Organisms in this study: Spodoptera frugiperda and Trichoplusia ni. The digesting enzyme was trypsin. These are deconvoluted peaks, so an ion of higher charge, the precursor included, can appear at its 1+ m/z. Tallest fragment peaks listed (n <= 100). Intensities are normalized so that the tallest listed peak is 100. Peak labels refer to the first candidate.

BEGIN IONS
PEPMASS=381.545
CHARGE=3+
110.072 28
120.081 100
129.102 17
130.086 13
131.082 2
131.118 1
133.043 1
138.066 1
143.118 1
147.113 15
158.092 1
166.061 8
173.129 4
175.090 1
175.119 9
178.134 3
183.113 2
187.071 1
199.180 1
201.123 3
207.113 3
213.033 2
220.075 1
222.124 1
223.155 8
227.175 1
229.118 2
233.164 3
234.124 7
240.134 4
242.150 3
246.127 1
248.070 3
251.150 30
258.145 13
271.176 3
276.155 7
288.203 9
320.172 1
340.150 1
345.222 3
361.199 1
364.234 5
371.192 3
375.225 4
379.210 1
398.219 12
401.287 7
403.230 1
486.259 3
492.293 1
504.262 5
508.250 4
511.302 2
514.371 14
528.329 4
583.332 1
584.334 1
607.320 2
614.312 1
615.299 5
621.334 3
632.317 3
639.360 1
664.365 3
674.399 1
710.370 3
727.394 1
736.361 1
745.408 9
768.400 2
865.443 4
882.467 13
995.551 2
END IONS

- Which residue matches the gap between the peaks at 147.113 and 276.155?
  Gap: 129.042 | Match: glutamate (E) | Residue mass: 129.043

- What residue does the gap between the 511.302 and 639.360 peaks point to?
  The residue matching the gap of 128.058 is glutamine (Q), residue mass 128.059.

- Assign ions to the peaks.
  120.08: imm F
251.15: internal LH
110.07: imm H
129.10: y1-H2O
147.11: y1
130.09: y1-NH3
882.47: y7
258.15: y2-H2O
398.22: b3
745.41: y6
223.16: internal LH-CO
276.16: y2
504.26: y4
615.30: y5-NH3
364.23: internal LHL
375.23: y3
865.44: y7-NH3
508.25: internal HLQE
371.19: internal LQE
201.12: internal EV-CO
486.26: y4-H2O
233.16: a2
242.15: internal LQ
229.12: internal EV
995.55: y8
511.30: b4
768.40: b6
639.36: b5
379.21: internal HLQ
492.29: internal LHLQ
727.39: y6-H2O
614.31: y5-H2O

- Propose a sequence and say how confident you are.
  FLHLQEVEK (0.99)

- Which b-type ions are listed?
  b3, b4, b5 and b6.